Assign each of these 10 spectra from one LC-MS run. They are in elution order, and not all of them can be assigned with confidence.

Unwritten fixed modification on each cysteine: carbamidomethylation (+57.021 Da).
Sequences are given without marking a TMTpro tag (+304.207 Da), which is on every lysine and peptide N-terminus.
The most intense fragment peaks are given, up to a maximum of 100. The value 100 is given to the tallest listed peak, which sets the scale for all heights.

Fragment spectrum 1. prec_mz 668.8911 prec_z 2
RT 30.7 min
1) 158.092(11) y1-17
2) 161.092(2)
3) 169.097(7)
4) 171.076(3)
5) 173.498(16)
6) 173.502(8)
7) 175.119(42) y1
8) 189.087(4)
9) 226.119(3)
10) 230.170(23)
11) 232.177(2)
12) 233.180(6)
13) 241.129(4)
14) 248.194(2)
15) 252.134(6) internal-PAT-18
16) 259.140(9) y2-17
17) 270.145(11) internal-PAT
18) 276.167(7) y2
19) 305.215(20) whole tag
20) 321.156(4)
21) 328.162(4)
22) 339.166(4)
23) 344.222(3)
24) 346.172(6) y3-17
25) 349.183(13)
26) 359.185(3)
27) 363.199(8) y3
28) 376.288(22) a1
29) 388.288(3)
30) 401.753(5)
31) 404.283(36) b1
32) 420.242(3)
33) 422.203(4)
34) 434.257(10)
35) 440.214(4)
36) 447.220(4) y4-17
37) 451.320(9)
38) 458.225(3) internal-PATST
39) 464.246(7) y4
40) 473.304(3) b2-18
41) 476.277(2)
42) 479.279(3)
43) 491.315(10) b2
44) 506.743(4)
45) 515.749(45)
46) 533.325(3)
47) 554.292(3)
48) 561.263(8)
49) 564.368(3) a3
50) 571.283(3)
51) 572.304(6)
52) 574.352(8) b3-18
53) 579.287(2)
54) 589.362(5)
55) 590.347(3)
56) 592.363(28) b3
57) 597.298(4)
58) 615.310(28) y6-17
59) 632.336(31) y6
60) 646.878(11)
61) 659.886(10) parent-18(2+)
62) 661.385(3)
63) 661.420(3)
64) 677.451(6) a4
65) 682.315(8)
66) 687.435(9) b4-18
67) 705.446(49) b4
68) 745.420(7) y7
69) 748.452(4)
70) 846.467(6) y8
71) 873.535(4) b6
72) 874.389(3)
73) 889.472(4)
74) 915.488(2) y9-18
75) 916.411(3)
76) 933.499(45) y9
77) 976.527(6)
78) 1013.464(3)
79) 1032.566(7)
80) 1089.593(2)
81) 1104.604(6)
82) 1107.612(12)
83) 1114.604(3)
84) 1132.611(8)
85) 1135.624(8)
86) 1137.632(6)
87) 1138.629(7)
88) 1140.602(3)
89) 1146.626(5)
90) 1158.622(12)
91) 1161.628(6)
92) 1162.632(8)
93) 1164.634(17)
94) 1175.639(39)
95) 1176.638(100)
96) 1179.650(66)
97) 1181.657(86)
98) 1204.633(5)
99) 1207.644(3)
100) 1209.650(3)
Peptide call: VSTLPATSTR (0.99)

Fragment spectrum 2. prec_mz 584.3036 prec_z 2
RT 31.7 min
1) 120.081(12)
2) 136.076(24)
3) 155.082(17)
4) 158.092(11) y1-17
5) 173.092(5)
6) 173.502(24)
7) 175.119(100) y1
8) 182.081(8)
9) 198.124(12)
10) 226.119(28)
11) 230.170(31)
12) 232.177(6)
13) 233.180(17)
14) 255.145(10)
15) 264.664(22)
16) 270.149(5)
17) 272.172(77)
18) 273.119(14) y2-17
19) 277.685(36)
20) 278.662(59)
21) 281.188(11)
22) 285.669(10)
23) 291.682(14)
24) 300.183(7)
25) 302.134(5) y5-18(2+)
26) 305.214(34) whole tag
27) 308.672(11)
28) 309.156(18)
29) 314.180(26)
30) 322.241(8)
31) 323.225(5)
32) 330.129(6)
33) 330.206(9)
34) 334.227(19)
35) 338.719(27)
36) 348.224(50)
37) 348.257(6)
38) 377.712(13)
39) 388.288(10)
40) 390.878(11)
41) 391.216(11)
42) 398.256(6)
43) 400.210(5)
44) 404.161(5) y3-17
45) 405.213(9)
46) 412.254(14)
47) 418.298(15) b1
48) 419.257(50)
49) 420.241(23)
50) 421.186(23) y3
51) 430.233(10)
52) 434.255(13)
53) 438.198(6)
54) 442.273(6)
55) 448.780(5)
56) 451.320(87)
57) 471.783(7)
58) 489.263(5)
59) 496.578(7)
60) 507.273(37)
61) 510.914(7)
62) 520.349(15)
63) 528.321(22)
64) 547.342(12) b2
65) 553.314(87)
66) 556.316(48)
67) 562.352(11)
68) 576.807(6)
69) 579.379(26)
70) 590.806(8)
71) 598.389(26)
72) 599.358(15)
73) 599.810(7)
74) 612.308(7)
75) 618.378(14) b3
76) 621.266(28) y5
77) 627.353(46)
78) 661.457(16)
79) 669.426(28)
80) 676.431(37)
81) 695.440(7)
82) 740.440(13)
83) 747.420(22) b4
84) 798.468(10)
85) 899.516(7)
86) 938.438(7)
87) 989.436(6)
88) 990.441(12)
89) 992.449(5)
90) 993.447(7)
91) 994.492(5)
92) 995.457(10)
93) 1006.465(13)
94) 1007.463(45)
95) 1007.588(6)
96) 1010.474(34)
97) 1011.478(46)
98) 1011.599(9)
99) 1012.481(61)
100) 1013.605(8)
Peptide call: LEAEMDR (0.80) / something unlisted (0.20)
Looks chimeric with: NHAPGATEAFK, charge 3, m/z 584.33; its peaks: y1 (451.320), b2 (556.316), y2 (598.389), b3 (627.353), y3 (669.426), y4 (798.468), y5 (899.516)

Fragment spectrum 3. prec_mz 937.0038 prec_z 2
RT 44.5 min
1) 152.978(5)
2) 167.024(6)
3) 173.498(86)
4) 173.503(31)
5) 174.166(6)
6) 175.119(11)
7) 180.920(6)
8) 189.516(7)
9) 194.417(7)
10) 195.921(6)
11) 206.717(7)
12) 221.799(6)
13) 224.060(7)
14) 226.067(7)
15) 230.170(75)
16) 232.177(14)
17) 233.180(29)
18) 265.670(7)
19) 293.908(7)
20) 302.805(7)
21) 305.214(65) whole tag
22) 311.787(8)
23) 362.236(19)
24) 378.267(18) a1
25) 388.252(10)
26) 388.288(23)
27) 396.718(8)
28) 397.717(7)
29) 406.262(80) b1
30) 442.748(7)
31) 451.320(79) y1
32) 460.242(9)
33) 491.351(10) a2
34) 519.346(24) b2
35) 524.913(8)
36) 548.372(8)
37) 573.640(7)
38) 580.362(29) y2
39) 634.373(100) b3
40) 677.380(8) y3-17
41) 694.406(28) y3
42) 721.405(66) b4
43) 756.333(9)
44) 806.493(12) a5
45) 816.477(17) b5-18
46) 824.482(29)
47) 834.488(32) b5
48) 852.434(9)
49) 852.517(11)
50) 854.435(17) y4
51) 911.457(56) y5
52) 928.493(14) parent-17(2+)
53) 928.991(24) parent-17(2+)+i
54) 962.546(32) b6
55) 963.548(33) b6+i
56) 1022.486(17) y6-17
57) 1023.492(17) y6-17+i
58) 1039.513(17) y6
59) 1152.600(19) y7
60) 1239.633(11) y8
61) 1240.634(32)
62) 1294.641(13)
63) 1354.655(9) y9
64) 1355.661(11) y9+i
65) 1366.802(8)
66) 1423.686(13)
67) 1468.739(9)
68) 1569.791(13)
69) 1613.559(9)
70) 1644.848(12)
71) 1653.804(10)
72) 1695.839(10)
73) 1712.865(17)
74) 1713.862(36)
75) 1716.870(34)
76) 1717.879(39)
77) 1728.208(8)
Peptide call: TLDSLQGCNEK (0.99)

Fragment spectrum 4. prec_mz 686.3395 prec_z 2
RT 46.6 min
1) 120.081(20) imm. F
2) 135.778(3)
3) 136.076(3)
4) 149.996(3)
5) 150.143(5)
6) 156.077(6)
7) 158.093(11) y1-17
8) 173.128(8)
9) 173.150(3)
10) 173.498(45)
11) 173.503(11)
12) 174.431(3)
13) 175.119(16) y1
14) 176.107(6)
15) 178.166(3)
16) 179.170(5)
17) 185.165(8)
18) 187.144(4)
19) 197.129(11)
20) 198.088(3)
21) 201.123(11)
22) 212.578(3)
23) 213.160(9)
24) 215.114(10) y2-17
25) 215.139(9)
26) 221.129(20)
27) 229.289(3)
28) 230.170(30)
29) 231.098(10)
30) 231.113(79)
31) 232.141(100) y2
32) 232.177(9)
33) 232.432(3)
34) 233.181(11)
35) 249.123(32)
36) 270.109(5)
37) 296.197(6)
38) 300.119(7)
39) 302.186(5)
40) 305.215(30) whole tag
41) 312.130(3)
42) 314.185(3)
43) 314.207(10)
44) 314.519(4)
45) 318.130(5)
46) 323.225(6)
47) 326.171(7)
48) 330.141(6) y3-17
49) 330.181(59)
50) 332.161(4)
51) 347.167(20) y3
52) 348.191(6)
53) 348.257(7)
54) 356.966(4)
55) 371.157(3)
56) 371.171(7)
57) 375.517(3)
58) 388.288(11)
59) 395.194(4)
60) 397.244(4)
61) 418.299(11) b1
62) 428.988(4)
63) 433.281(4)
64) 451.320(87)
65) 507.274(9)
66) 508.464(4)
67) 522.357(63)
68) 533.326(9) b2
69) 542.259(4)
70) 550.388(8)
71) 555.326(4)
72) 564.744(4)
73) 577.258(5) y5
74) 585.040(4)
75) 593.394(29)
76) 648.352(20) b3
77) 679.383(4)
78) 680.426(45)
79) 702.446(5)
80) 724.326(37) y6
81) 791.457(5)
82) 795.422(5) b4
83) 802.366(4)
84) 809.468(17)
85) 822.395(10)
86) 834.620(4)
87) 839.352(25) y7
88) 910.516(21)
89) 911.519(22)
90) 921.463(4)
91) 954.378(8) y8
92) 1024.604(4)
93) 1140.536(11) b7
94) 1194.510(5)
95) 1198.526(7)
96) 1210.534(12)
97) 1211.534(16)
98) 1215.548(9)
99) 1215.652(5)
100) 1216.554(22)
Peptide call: LDDFTEDGR (0.99)

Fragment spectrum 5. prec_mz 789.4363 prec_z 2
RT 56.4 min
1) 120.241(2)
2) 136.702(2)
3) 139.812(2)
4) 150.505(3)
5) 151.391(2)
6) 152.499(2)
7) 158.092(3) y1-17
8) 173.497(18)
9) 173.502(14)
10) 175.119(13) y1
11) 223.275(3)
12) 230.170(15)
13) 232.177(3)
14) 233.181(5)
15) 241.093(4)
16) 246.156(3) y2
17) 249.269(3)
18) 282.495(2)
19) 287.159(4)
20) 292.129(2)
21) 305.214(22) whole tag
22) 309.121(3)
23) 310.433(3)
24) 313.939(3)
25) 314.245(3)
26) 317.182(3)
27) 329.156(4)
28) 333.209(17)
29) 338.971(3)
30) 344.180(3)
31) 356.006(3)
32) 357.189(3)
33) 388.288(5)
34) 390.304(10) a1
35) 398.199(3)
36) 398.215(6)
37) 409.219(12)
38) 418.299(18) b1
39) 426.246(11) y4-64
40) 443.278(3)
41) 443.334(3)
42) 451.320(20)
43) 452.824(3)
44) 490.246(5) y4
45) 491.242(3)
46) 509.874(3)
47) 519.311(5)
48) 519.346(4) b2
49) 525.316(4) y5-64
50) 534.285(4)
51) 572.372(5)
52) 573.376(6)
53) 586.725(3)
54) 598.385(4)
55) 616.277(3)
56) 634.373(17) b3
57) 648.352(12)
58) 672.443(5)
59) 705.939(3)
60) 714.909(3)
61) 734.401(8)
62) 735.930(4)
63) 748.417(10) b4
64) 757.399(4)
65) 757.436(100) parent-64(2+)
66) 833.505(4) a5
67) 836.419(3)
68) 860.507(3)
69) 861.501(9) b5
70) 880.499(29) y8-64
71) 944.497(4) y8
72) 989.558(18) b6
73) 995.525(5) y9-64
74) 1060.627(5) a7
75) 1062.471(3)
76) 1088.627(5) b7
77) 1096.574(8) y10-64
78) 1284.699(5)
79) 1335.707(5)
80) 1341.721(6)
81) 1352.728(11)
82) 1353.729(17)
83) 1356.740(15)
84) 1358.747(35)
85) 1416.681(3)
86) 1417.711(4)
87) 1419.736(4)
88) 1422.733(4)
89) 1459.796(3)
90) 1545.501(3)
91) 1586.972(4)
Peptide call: LTDNIQVPM(+15.99)AR (0.99)

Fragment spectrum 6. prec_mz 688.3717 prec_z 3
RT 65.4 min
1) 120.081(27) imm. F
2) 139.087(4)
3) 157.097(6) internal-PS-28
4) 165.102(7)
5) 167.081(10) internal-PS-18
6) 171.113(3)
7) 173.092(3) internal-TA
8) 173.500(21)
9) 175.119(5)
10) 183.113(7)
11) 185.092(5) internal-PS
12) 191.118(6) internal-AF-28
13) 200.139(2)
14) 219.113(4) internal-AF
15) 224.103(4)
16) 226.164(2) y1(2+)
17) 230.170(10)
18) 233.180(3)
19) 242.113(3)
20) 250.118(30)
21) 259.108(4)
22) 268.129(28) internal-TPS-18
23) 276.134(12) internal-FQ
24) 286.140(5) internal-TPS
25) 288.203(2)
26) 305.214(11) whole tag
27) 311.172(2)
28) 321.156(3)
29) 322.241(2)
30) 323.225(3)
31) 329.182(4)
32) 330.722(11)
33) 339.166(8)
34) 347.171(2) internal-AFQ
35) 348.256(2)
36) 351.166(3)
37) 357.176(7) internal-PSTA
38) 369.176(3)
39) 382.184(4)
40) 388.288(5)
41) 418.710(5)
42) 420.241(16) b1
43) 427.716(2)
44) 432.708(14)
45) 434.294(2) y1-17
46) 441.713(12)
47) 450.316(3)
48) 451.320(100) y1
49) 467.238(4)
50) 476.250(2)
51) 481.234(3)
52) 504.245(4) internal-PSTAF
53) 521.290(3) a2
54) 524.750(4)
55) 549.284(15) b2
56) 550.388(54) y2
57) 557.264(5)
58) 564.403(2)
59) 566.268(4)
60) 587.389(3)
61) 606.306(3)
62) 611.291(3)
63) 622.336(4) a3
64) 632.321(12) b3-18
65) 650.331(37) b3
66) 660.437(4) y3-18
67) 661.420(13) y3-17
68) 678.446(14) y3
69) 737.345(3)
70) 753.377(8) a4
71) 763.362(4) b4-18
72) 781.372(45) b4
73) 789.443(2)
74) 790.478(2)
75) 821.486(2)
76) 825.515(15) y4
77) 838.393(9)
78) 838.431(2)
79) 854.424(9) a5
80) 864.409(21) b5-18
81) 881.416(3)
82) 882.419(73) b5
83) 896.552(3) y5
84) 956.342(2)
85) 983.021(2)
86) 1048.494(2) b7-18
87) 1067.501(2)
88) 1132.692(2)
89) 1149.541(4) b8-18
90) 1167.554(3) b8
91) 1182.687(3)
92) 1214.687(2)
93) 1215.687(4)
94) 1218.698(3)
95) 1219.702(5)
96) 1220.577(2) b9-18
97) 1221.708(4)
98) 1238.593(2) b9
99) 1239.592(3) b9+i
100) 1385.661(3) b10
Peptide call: DETMTPSTAFQVK (0.99)

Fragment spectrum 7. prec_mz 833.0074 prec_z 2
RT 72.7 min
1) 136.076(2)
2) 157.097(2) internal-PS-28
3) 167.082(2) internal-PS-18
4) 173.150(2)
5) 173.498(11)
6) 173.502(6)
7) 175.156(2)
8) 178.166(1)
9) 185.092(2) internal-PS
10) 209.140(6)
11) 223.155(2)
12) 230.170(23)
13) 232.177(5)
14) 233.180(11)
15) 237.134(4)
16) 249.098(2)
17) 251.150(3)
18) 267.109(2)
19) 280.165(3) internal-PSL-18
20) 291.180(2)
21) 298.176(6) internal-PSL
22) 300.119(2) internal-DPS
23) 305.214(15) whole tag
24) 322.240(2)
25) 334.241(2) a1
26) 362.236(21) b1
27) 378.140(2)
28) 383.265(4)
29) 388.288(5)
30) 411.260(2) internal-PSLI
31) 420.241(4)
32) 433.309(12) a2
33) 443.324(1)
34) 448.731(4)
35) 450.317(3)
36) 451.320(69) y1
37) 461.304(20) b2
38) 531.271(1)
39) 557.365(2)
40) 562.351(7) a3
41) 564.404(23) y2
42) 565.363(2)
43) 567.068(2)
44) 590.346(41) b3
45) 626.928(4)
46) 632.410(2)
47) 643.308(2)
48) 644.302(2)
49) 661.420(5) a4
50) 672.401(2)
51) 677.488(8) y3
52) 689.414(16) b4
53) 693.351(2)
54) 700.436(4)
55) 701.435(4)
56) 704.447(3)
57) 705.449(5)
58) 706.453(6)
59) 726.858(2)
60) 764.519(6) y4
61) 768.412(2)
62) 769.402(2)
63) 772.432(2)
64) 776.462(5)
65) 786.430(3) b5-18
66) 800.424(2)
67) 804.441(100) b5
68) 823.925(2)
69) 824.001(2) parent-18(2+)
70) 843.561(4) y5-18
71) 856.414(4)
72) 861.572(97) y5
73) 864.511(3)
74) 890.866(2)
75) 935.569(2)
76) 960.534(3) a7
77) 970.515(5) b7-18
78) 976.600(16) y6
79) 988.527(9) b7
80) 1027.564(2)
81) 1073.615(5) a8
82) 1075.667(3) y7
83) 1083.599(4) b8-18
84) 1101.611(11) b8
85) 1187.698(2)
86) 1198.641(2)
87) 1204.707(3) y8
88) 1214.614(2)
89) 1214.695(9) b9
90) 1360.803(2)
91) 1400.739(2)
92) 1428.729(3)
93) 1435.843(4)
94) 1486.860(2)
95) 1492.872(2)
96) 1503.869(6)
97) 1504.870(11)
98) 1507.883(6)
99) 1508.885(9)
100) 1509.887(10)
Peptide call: GVEVDPSLIK (0.99)

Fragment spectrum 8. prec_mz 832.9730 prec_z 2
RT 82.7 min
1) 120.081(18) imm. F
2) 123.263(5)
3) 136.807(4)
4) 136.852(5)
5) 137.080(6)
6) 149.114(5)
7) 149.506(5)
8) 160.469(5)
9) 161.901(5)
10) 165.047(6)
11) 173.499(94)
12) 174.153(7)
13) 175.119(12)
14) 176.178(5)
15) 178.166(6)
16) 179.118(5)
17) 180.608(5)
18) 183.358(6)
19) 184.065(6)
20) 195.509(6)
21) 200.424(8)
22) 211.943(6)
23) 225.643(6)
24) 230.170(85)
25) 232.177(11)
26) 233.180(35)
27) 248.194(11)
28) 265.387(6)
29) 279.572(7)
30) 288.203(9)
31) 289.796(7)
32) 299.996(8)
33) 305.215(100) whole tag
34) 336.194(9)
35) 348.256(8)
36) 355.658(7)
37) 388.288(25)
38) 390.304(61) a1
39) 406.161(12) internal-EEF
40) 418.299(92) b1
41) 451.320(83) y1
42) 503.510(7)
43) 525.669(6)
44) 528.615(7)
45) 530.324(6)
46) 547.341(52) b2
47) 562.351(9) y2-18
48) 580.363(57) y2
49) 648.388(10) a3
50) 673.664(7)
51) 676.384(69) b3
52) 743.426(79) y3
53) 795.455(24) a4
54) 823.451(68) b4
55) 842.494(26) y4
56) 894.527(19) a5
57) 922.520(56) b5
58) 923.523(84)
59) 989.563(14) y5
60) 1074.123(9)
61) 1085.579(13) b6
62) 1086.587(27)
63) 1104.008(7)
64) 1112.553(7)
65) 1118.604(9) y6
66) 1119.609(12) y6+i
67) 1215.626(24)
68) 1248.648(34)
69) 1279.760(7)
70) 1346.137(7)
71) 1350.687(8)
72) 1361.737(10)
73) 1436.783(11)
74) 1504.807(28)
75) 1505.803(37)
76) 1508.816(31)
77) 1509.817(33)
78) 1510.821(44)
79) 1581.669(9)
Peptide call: IEEFVYEK (0.99)

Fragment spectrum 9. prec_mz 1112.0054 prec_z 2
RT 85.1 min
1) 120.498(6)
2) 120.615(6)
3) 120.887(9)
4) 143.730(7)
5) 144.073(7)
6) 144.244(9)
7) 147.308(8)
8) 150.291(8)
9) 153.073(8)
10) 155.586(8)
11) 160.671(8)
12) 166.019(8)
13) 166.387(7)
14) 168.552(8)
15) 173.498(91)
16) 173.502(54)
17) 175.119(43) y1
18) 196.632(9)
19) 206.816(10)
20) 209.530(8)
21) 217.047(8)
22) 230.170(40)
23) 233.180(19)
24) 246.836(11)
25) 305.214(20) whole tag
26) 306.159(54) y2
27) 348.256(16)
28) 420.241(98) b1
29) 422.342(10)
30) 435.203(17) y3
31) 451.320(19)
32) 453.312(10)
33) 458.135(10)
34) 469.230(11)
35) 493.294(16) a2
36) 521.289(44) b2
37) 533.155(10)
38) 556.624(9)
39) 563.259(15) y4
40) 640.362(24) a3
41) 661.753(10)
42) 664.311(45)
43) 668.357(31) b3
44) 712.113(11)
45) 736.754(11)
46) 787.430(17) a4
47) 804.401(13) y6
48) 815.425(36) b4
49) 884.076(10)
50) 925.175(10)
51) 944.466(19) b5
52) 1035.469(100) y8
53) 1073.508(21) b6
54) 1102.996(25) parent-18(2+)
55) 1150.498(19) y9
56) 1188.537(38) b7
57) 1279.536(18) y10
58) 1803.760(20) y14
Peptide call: DTFFEEDACQLQEMR (0.99)

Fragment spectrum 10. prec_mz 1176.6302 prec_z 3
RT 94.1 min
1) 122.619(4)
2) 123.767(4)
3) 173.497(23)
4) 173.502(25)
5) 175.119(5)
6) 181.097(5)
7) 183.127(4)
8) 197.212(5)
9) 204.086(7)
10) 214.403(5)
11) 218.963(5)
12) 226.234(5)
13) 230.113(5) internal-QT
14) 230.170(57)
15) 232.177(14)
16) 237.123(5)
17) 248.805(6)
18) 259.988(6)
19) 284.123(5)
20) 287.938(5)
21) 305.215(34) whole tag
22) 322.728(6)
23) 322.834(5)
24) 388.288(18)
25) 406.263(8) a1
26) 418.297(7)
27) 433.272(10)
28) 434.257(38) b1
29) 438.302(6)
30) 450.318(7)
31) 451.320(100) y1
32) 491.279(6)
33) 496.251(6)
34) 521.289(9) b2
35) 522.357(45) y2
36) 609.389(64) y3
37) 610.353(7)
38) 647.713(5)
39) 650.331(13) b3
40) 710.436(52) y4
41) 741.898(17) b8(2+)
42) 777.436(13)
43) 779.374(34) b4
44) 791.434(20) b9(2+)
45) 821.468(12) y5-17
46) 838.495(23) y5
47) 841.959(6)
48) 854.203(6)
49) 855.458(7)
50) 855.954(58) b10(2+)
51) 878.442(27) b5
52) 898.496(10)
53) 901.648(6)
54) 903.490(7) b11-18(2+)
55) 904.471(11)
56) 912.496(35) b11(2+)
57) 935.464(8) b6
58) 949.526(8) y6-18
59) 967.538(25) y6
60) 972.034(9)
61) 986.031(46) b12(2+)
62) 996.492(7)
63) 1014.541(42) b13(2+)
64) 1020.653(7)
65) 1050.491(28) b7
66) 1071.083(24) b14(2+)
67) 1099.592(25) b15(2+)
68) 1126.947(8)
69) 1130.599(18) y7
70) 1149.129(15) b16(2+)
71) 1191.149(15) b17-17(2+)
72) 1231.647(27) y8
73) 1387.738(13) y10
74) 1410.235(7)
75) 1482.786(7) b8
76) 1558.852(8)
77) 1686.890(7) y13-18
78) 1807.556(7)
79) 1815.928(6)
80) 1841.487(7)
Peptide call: ESEEVGDKVELFGLGVTYEQTSAK (0.99)

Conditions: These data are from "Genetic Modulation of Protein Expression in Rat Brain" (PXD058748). The biological source of the sample is Rattus norvegicus. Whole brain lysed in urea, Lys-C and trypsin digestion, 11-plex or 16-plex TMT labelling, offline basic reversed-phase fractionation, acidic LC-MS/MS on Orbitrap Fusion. Conditions of this sample: material: whole brain. Peptides were produced with trypsin as the protease. Instrument: Orbitrap Fusion, HCD.